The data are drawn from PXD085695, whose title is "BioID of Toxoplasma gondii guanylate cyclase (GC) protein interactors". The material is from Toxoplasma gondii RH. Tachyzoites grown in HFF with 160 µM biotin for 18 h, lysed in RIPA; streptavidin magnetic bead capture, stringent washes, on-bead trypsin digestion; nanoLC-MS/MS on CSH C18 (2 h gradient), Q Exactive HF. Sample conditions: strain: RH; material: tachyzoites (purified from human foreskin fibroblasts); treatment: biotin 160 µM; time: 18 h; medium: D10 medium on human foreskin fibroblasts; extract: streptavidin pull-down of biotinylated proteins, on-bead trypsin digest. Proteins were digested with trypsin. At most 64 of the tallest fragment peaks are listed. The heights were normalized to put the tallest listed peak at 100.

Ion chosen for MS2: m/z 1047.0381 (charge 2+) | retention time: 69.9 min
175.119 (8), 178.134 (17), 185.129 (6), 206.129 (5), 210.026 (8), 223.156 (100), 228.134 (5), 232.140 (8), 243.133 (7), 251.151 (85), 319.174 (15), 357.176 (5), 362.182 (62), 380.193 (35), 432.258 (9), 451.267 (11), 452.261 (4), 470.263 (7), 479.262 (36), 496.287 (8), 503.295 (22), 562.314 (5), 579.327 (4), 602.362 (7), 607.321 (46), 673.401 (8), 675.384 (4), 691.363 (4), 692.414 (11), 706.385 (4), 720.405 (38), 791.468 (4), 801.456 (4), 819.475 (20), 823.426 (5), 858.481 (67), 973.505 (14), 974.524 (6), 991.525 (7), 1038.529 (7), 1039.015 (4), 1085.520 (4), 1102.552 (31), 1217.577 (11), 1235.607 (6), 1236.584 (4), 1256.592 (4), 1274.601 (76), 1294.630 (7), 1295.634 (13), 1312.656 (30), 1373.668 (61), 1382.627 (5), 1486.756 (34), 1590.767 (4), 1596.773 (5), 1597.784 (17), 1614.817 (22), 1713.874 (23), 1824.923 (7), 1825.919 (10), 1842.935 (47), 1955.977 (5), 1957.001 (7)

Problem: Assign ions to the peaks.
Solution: 175.119 = y1, 232.140 = y2, 319.174 = y3, 432.258 = y4, 503.295 = y5, 602.362 = y6, 673.401 = y7, 801.456 = y8, 858.481 = y9, 973.505 = y10, 1102.552 = y11, 1217.577 = y12, 1274.601 = y13, 1373.668 = y14, 1486.756 = y15, 1614.817 = y16, 1713.874 = y17, 1842.935 = y18, 251.151 = b2, 380.193 = b3, 479.262 = b4, 607.321 = b5, 720.405 = b6, 819.475 = b7, 991.525 = b9, 1590.767 = b15, 1085.520 = y11-NH3, 1256.592 = y13-H2O, 1597.784 = y16-NH3, 1824.923 = y18-H2O, 362.182 = b3-H2O, 223.156 = a2, 451.267 = a4, 579.327 = a5, 692.414 = a6, 1038.529 = precursor-NH3++, 185.129 = int AL, 228.134 = int VQ, 243.133 = int IE, 357.176 = int EVQ, 470.263 = int IEVQ, 1825.919 = y18-H2O isotope

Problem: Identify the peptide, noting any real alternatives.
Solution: HIEVQIVGDEDGQAVALSGR (confidence 0.99)

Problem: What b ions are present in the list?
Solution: b2, b3, b4, b5, b6, b7, b9 and b15.

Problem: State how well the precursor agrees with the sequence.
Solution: The mass error is +3.2 ppm, as the calculated m/z is 1047.0347.

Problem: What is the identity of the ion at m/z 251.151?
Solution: m/z 251.151 is due to b2, that is, the first 2 residues (HI), charge 1+.

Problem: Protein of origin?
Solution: Acetyl-CoA carboxylase ACC1 (TGVEG_221320, B9QH60), residues 573 to 592 (other genes whose proteins hold it: 1).